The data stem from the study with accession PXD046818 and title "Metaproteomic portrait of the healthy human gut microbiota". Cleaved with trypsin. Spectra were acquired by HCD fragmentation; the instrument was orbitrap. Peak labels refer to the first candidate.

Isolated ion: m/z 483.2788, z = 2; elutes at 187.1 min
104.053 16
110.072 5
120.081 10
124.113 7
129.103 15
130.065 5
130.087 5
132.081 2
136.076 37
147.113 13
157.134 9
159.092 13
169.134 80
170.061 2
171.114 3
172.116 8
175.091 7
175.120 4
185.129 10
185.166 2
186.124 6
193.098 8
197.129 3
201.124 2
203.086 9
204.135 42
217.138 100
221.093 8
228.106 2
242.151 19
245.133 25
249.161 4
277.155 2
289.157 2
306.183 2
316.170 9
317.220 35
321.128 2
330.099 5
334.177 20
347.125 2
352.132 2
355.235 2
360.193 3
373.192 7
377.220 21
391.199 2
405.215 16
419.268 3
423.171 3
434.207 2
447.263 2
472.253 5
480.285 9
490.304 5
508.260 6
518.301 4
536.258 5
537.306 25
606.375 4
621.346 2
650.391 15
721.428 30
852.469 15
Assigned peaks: 104.053 = immonium M, 129.103 = y_1-H2O, 130.087 = y_1-NH3, 136.076 = immonium Y, 147.113 = y_1, 157.134 = internal-AL-CO, 171.114 = internal-LG, 175.091 = internal-MA-CO, 185.129 = internal-AL, 186.124 = y_2-H2O, 193.098 = internal-GY-CO, 203.086 = internal-MA, 204.135 = y_2, 217.138 = a_2, 221.093 = internal-GY, 242.151 = internal-ALG, 245.133 = b_2, 249.161 = internal-YL-CO, 277.155 = internal-YL, 316.170 = b_3, 317.220 = y_3, 334.177 = internal-LGY, 373.192 = internal-MALG, 391.199 = internal-GYLG, 405.215 = internal-ALGY, 447.263 = internal-LGYL, 480.285 = y_4, 537.306 = y_5, 650.391 = y_6, 721.428 = y_7, 852.469 = y_8
Proposed peptide: IMALGYLGK
ID confidence: near certain
Alternative assignments: -
Modifications: none | Intensity explained: 70% | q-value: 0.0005 | Precursor neutral mass: 964.543 Da | Order not shown by the fragments: none